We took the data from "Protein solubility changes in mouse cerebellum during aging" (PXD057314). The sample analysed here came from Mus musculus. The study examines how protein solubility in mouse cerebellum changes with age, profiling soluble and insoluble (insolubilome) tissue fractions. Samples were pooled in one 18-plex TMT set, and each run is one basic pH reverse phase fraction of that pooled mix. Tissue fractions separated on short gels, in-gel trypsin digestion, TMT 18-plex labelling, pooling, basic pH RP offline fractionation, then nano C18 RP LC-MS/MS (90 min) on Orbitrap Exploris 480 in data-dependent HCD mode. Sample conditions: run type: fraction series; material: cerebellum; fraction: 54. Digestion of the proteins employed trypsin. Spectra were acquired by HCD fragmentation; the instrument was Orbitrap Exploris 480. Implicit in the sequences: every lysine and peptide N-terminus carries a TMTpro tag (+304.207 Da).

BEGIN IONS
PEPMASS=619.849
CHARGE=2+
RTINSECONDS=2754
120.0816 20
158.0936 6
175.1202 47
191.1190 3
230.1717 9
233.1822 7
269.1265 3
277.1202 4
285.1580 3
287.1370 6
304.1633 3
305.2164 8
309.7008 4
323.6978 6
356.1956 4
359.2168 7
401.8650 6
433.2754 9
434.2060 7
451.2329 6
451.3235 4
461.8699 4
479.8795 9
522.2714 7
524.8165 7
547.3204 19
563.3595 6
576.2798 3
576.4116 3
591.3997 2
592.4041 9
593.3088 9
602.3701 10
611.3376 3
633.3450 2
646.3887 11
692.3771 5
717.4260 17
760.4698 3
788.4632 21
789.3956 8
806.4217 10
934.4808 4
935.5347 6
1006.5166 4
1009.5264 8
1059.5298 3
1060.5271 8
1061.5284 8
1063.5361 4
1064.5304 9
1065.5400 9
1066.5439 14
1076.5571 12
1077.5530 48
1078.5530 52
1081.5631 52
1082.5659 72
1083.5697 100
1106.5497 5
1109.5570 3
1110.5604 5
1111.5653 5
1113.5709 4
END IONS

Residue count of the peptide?
8 residues.

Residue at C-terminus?
Arginine (R).

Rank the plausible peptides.
QNVAAFER, probability 0.99

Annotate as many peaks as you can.
120.0816  Imm-F
158.0936  y1-NH3
175.1202  y1
285.1580  int. NVA
287.1370  y2-NH3
304.1633  y2
305.2164  intact tag
356.1956  int. NVAA
433.2754  b1
434.2060  y3-NH3
451.2329  y3
522.2714  y4
547.3204  b2
576.2798  y5-NH3
593.3088  y5
611.3376  precursor-NH3²⁺
646.3887  b3
692.3771  y6
717.4260  b4
760.4698  a5
788.4632  b5
789.3956  y7-NH3
806.4217  y7
935.5347  b6

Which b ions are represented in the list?
b1, b2, b3, b4, b5 and b6.

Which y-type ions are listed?
y1, y2, y3, y4, y5, y6 and y7.

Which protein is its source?
Coenzyme Q-binding protein COQ10 homolog B, mitochondrial (Coq10a, E9Q3H6), residues 228 to 235.

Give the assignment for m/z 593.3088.
The ion observed at m/z 593.3088 is y5. It represents the last 5 residues (AAFER), charge 1+.